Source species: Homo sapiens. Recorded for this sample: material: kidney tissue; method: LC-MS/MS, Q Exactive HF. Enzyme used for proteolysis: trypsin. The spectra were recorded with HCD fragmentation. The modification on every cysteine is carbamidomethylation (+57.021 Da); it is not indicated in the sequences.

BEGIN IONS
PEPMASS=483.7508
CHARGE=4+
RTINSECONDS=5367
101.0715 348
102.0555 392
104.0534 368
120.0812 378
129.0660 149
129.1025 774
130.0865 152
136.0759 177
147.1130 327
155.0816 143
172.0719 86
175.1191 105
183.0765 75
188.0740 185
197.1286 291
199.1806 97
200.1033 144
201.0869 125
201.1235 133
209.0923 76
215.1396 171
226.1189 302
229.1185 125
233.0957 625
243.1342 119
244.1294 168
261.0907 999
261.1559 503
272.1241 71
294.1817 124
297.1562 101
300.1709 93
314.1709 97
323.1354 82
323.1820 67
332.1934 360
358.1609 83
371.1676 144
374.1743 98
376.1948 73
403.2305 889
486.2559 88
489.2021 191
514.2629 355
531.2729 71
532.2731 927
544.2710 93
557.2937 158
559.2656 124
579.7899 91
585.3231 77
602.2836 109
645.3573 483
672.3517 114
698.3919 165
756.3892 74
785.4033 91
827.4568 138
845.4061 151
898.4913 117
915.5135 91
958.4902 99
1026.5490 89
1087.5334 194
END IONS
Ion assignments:
147.1130 y1
261.1559 y2
332.1934 y3
403.2305 y4
532.2731 y5
645.3573 y6
323.1820 y6²⁺
261.0907 b2
374.1743 b3
489.2021 b4
602.2836 b5
845.4061 b7
958.4902 b8
1087.5334 b9
544.2710 b9²⁺
579.7899 b10²⁺
129.1025 y1-H2O
130.0865 y1-NH3
244.1294 y2-NH3
514.2629 y5-H2O
756.3892 y7-NH3
233.0957 a2
183.0765 EA-H2O internal
200.1033 AQ internal
201.0869 EA internal
201.1235 ID-CO internal
215.1396 EI-CO internal
229.1185 ID internal
243.1342 EI internal
272.1241 EAA internal
314.1709 LEA internal
358.1609 EID internal
486.2559 KDLE internal
101.0715 Imm-Q
102.0555 Imm-E
104.0534 Imm-M
Peptide: MEIDLKDLEAQIEAANK isolated at M+1
Probability: 90%
Elemental formula: C82H139N21O30S; Explained intensity: 72%; Protein: Myosin-10 (MYH10, P35580); Taxon: Homo sapiens